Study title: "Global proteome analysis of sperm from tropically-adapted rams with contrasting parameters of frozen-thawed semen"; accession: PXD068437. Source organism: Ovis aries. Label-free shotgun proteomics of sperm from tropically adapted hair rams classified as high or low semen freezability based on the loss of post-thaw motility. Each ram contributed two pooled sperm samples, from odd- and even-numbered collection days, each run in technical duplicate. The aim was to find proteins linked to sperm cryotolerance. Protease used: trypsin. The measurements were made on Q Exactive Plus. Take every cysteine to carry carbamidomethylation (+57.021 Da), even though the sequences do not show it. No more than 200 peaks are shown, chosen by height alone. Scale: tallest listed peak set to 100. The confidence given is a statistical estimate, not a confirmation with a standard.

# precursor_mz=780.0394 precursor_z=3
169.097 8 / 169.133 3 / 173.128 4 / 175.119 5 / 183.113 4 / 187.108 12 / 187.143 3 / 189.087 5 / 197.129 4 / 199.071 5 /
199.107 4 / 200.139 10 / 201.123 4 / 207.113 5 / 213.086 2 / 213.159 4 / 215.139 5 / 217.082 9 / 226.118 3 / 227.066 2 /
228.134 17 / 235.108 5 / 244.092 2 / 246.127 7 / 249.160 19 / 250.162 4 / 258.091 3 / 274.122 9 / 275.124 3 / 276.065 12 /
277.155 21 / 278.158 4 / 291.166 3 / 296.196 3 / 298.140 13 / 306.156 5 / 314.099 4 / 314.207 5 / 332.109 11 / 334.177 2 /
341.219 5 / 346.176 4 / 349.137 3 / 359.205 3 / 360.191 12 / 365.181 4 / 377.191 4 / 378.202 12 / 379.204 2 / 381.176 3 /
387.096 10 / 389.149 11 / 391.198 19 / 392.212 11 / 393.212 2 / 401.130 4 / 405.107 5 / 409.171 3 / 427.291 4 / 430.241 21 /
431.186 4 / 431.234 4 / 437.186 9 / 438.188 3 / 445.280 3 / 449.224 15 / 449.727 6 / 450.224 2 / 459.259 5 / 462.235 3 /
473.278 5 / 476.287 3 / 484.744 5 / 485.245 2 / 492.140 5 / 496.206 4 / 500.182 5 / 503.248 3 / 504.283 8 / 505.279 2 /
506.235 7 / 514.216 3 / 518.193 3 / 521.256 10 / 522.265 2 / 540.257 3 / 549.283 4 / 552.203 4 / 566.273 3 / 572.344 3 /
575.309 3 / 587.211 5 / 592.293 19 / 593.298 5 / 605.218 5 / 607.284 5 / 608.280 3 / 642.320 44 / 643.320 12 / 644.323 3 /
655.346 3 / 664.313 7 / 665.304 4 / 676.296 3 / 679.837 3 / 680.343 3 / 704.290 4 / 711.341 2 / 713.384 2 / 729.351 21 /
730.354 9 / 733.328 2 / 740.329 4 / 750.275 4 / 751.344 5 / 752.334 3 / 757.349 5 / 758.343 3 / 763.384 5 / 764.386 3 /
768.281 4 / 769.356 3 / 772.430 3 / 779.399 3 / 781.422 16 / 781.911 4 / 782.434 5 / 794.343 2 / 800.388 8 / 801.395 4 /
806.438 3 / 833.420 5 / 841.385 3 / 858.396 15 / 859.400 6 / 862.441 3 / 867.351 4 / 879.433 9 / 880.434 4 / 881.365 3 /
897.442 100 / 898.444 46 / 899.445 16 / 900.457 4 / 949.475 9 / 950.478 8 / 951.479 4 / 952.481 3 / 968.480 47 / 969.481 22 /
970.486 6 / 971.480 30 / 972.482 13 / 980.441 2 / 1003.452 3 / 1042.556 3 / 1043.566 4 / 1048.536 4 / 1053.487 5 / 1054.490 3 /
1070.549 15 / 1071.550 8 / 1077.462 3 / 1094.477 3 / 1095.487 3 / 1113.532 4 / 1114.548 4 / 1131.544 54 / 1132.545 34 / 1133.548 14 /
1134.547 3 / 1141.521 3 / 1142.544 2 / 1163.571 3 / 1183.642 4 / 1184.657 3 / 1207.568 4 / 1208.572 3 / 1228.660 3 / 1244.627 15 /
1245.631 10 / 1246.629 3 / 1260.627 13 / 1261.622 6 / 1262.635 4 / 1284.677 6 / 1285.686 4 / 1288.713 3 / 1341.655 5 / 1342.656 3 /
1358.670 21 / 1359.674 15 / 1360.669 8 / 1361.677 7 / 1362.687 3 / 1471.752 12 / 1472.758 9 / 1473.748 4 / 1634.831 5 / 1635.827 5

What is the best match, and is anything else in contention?
VSEDCLYLNIYAPAHAETGSK
Match confidence: firm, 99%

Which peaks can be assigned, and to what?
291.166 [y3], 392.212 [y4], 521.256 [y5], 592.293 [y6], 729.351 [y7], 365.181 [y7++], 800.388 [y8], 897.442 [y9], 449.224 [y9++], 968.480 [y10], 484.744 [y10++], 1131.544 [y11], 566.273 [y11++], 1244.627 [y12], 1358.670 [y13], 679.837 [y13++], 1471.752 [y14], 1634.831 [y15], 187.108 [b2], 704.290 [b6], 867.351 [b7], 980.441 [b8], 1094.477 [b9], 1207.568 [b10], 503.248 [y5-H2O], 711.341 [y7-H2O], 879.433 [y9-H2O], 1113.532 [y11-H2O], 1341.655 [y13-NH3], 169.097 [b2-H2O], 298.140 [b3-H2O], 1077.462 [b9-NH3], 676.296 [a6], 189.087 [internal SE-CO], 199.071 [internal SE-H2O], 200.139 [internal LN-CO], 207.113 [internal YA-CO], 217.082 [internal SE], 228.134 [internal LN], 235.108 [internal YA], 246.127 [internal CL-CO], 249.160 [internal LY-CO], 274.122 [internal CL], 276.065 [internal DC], 277.155 [internal LY], 306.156 [internal PAH], 314.099 [internal SED-H2O], 332.109 [internal SED], 341.219 [internal LNI], 377.191 [internal APAH], 387.096 [internal EDC-H2O], 389.149 [internal DCL], 391.198 [internal YLN], 405.107 [internal EDC], 437.186 [internal CLY], 462.235 [internal NIYA], 492.140 [internal SEDC], 504.283 [internal LYLN], 506.235 [internal PAHAE], 518.193 [internal EDCL], 607.284 [internal PAHAET], 250.162 [internal LY-CO iso1], 275.124 [internal CL iso1], 278.158 [internal LY iso1], 393.212 [y4 iso1], 438.188 [internal CLY iso1], 449.727 [y9++ iso1], 450.224 [y9++ iso2], 485.245 [y10++ iso1], 522.265 [y5 iso1], 593.298 [y6 iso1], 680.343 [y13++ iso1], 730.354 [y7 iso1], 801.395 [y8 iso1], 880.434 [y9-H2O iso1], 898.444 [y9 iso1], 899.445 [y9 iso2], 969.481 [y10 iso1], 970.486 [y10 iso2], 1095.487 [b9 iso1], 1132.545 [y11 iso1], 1133.548 [y11 iso2], 1134.547 [y11 iso3], 1208.572 [b10 iso1], 1245.631 [y12 iso1], 1246.629 [y12 iso2], 1342.656 [y13-NH3 iso1], 1359.674 [y13 iso1], 1360.669 [y13 iso2], 1472.758 [y14 iso1], 1635.827 [y15 iso1]
Likely also present: VPTPDVSVVDLTCR, charge 2, m/z 779.40; its peaks: 175.119 [y1], 197.129 [b2], 549.283 [y4], 664.313 [y5], 862.441 [y7], 949.475 [y8], 1163.571 [y10], 1260.627 [y11], 1361.677 [y12]